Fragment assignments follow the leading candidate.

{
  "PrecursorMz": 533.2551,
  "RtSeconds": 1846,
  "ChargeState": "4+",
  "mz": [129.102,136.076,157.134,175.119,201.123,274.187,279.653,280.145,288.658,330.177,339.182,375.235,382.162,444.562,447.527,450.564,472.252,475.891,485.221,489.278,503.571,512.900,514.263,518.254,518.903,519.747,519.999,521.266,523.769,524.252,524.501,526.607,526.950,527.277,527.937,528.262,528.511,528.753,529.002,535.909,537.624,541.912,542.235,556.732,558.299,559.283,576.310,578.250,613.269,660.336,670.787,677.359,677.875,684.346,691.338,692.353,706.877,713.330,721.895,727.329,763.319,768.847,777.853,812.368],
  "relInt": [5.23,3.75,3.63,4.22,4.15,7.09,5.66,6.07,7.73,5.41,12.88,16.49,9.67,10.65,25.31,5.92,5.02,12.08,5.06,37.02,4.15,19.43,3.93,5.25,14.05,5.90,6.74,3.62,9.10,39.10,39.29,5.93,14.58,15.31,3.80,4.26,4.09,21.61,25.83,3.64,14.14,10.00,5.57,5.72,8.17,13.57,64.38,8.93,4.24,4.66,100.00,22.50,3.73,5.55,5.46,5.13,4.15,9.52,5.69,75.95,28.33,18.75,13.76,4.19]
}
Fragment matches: 175.119 = y1; 201.123 = TV internal; 274.187 = y2; 279.653 = y5-H2O++; 280.145 = y5-NH3++; 288.658 = y5++; 330.177 = y6-H2O++; 339.182 = y6++; 375.235 = y3; 382.162 = b6++; 447.527 = b11+++; 472.252 = y4-NH3; 485.221 = b12+++; 489.278 = y4; 518.903 = b13+++; 528.753 = precursor-H2O++++; 529.002 = precursor-NH3++++; 556.732 = b9++; 558.299 = y5-H2O; 559.283 = y5-NH3; 576.310 = y5; 613.269 = b10++; 660.336 = y6-NH3; 670.787 = b11++; 677.359 = y6; 684.346 = y12++; 691.338 = PHDLDI internal; 727.329 = b12++; 763.319 = b6; 768.847 = b13-H2O++; 777.853 = b13++; 812.368 = b14-H2O++
Putative peptide: PFRSC[+57.0215]DPHDLDITSNTVR [confident, 99%]
Modifications: carbamidomethylation on C5
Elemental formula: C89H140N28O31S
Calculated monoisotopic mass: 2128.9960 Da
Precursor error: -2.2 ppm
Explained intensity: 67%
Observed mass: 2128.991 Da
Order taken from the database: P1-D6, P7-D9

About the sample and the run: Recorded for this sample: run type: standard. The spectra were recorded with HCD fragmentation. Source: synthetic peptides.